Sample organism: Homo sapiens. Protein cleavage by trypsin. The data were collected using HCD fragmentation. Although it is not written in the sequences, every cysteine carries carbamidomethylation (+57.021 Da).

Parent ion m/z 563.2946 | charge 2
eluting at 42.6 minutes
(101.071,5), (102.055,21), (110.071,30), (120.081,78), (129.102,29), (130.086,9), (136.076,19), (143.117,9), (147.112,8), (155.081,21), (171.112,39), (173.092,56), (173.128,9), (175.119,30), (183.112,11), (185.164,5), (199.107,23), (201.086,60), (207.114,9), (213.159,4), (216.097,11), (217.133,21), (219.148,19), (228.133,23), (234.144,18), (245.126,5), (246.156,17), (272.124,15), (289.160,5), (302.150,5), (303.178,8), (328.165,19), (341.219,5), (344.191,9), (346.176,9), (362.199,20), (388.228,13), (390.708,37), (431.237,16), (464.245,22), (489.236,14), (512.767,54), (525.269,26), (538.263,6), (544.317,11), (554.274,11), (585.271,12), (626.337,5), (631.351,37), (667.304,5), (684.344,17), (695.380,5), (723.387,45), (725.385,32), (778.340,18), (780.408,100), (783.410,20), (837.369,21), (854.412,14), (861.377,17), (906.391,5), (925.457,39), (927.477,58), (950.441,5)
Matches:
1. TPFGPTHVNR	99%
Formula: C50H76N16O14
Calculated mass: 1124.5727 Da
Source protein: Radial spoke head protein 9 homolog (RSPH9, Q9H1X1)
Measured neutral mass: 1124.575 Da
Order taken from the database: T6-H7
Peaks accounted for: 110.071: immonium H; 120.081: immonium F; 155.081: internal GP; 171.112: a2; 175.119: y1; 199.107: b2; 217.133: internal PF-CO; 245.126: internal PF; 289.160: y2; 302.150: internal PFG; 328.165: b3-H2O; 346.176: b3; 362.199: y6 2+; 388.228: y3; 390.708: y7 2+; 464.245: y8 2+; 512.767: y9 2+; 626.337: y5; 723.387: y6; 780.408: y7; 927.477: y8